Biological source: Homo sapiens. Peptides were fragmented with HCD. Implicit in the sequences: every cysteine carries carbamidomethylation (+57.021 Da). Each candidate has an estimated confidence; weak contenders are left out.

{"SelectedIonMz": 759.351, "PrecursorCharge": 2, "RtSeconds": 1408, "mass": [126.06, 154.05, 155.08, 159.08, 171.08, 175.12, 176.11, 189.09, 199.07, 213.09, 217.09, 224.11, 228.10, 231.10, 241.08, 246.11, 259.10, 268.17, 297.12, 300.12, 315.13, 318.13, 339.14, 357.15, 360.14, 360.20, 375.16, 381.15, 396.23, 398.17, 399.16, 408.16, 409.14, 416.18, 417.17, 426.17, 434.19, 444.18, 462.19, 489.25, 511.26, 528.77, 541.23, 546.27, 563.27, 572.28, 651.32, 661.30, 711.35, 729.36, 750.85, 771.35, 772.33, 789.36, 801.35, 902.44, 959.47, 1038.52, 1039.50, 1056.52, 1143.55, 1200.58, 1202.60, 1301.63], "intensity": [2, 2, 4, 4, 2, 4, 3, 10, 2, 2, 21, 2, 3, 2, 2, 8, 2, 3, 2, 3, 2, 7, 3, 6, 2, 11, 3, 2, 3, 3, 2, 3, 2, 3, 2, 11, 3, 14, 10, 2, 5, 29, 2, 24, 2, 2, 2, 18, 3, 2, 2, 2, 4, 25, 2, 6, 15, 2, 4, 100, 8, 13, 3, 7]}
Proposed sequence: SETGSPGLQN(deam)GEGQR - 0.99
PTMs: deamidation on N10 | Intensity explained: 88% | Cleavages seen: 12 of 14 | Measured neutral mass: 1516.687 Da | Order not shown by the fragments: S1-E2, G13-Q14
Peaks accounted for:
1056.52 y10
528.77 y10²⁺
789.36 y7
546.27 y5
217.09 b2
661.30 y6
959.47 y9
444.18 b5-H2O
1200.58 y12
360.20 y3
189.09 a2
462.19 b5
246.11 internal TGS
1143.55 y11
318.13 b3
1301.63 y13
902.44 y8
357.15 b4-H2O
511.26 internal PGLQN(deam)
175.12 y1
159.08 internal TG
155.08 internal PG
1039.50 y10-NH3
772.33 y7-NH3
228.10 internal TGS-H2O
268.17 internal PGL
434.19 a5
300.12 b3-H2O
375.16 b4
396.23 internal PGLQ
711.35 b8-H2O
572.28 y11²⁺
1038.52 y10-H2O
750.85 p-NH3²⁺
729.36 b8
213.09 internal ET-H2O
315.13 internal EGQ
297.12 internal EGQ-H2O
489.25 y4
651.32 y13²⁺
771.35 y7-H2O
231.10 internal ET
199.07 b2-H2O
541.23 b6-H2O